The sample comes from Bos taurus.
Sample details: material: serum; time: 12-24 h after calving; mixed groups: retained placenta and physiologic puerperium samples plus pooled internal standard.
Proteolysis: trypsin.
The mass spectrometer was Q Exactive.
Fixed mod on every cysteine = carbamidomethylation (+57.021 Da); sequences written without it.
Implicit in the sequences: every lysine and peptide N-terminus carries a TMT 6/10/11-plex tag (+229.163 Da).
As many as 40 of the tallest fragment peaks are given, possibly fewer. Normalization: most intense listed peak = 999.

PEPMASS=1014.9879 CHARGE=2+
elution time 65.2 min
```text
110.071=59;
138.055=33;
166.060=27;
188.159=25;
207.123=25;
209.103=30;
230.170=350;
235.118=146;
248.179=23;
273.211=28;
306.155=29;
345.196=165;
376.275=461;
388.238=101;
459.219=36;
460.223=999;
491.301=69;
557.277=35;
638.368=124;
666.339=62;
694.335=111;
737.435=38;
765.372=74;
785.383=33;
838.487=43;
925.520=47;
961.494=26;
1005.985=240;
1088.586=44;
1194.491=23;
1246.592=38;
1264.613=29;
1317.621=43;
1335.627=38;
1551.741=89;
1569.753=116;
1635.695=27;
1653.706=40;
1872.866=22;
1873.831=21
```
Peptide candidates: unidentified